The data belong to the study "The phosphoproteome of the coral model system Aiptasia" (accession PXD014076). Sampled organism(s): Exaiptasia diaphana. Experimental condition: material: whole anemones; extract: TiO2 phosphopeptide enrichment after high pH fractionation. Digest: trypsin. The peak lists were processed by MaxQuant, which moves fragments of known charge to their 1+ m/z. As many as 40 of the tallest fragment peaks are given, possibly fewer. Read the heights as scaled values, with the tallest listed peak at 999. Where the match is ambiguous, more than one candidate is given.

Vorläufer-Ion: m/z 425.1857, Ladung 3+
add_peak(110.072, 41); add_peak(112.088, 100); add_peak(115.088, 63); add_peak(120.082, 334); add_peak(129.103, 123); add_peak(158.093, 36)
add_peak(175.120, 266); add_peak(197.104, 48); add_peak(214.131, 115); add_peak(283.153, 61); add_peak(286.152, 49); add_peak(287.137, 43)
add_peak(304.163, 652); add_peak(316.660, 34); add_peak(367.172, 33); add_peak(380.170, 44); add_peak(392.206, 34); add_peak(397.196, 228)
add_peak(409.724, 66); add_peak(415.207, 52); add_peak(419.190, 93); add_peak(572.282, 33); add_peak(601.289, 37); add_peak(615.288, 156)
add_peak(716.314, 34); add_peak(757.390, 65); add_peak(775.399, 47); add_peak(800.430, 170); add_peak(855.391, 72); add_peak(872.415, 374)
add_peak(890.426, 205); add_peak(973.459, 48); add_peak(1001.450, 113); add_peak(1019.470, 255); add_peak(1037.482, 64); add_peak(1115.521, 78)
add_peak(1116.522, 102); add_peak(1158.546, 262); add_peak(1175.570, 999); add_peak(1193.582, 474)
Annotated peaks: 175.12 [y1 +R] | 304.16 [y2 +E] | 419.19 [y3 +D] | 316.66 [y5(2+) +GR] | 214.13 [b2 +RG] | 158.09 [y1-NH3] | 286.15 [y2-H2O] | 287.14 [y2-NH3] | 615.29 [y5-NH3] | 1019.47 [y9-H3PO4] | 197.10 [b2-NH3] | 283.15 [b3-H3PO4] | 397.20 [b4-H3PO4] | 601.29 [b6-H3PO4] | 757.39 [b7-H3PO4] | 872.42 [b8-H3PO4] | 1001.45 [b9-H3PO4] | 112.09 [imm R-NH3] | 120.08 [imm F]
First choice: RGS(ph)NFGRDER
Chance of being right: 0.99
Alternative assignments: none
Monoisotopic mass: 1272.5361 Da; Precursor mass error: -0.6 ppm; Intensity explained: 50%; Bond coverage: 5 of 9; Organism: Exaiptasia diaphana; Residues the ladder does not order: R1-G2, S3-F5, G6-R7